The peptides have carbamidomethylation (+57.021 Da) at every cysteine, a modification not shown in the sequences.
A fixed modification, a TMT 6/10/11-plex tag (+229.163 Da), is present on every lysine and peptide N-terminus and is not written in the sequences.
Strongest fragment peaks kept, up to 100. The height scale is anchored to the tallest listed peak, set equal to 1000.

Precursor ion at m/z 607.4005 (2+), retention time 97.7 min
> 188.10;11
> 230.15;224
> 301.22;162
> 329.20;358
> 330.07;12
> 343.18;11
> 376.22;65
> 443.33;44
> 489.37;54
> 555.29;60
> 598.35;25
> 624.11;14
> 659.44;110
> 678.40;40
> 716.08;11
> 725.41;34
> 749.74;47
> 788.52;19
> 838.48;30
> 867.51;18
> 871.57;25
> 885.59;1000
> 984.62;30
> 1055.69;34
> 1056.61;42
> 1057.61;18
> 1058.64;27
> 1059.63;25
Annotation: 376.22 (y1+ +K); 489.37 (y2+ +L); 659.44 (y4+ +GL); 788.52 (y5+ +E); 885.59 (y6+ +P); 443.33 (y6++); 329.20 (b1+ +V); 555.29 (b3+ +PE); 725.41 (b5+ +GL); 838.48 (b6+ +L); 867.51 (y6-H2O+); 301.22 (a1+); 598.35 (precursor-H2O++)
Candidate sequences: {"VPEGLLK": "99%"}
Modifications: only the fixed ones | Mass error: +1.4 ppm | Intensity explained: 78% | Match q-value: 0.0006 | Protein match: Threonylcarbamoyl-AMP synthase (YRDC, Q86U90) | Position in protein: 136-142 | Taxon: Homo sapiens | Neutral mass: 1212.786 Da

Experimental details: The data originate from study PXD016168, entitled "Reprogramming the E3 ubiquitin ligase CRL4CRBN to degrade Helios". Material from Homo sapiens was analysed. Sample conditions: run type: fraction series; strain: Jurkat; material: cells; health: T-cell acute lymphoblastic leukemia cell line; time: 4 hours; tmt channels: vehicle (DMSO) x3, ALV1 1 µM, ALV2 1 µM; fraction: 4. Digest: trypsin. Data were collected with CID fragmentation on Orbitrap Fusion Lumos. Fragment masses are of low resolution, good to about 0.5 m/z.